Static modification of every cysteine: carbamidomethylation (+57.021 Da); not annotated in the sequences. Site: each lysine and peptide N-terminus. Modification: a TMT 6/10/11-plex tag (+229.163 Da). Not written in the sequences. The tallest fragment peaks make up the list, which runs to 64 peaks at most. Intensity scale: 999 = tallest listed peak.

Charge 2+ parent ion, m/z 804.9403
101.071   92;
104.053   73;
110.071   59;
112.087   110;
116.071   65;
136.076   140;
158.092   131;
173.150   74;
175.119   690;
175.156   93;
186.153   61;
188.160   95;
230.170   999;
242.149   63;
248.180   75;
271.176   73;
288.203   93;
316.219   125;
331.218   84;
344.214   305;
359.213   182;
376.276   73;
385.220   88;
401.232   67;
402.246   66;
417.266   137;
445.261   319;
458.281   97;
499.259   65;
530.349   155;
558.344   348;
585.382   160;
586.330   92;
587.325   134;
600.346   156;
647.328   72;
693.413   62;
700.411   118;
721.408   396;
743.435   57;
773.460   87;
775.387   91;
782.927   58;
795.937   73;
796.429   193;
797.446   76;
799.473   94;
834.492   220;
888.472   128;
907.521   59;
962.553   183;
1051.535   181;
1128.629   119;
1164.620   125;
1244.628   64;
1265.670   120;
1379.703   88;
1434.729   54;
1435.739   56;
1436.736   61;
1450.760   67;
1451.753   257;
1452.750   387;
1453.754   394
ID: NTLYLQMNNLR - 99%
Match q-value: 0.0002; Organism: Canis lupus; Order not fixed by the main ion series: M7-N8
Fragment assignments:
101.071   92 (Q immonium);
104.053   73 (M immonium);
110.071   59 (n/a);
112.087   110 (R-NH3 immonium);
116.071   65 (n/a);
136.076   140 (Y immonium);
158.092   131 (y1-NH3);
173.150   74 (n/a);
175.119   690 (y1);
175.156   93 (n/a);
186.153   61 (n/a);
188.160   95 (n/a);
230.170   999 (intact tag);
242.149   63 (internal LQ);
248.180   75 (n/a);
271.176   73 (y2-NH3);
288.203   93 (y2);
316.219   125 (a1);
331.218   84 (n/a);
344.214   305 (b1);
359.213   182 (n/a);
376.276   73 (n/a);
385.220   88 (y3-NH3);
401.232   67 (n/a);
402.246   66 (y3);
417.266   137 (a2);
445.261   319 (b2);
458.281   97 (n/a);
499.259   65 (y4-NH3);
530.349   155 (a3);
558.344   348 (b3);
585.382   160 (n/a);
586.330   92 (n/a);
587.325   134 (n/a);
600.346   156 (n/a);
647.328   72 (y5);
693.413   62 (a4);
700.411   118 (n/a);
721.408   396 (b4);
743.435   57 (n/a);
773.460   87 (n/a);
775.387   91 (y6);
782.927   58 (n/a);
795.937   73 (precursor-H2O 2+);
796.429   193 (precursor-NH3 2+);
797.446   76 (n/a);
799.473   94 (n/a);
834.492   220 (b5);
888.472   128 (y7);
907.521   59 (n/a);
962.553   183 (b6);
1051.535   181 (y8);
1128.629   119 (n/a);
1164.620   125 (y9);
1244.628   64 (n/a);
1265.670   120 (y10);
1379.703   88 (n/a);
1434.729   54 (n/a);
1435.739   56 (n/a);
1436.736   61 (n/a);
1450.760   67 (n/a);
1451.753   257 (n/a);
1452.750   387 (n/a);
1453.754   394 (n/a)

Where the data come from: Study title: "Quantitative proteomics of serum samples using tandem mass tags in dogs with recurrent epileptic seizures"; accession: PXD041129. The biological source of the sample is Canis lupus. The sample: material: serum. The proteins underwent trypsin digestion. Acquired on Q Exactive.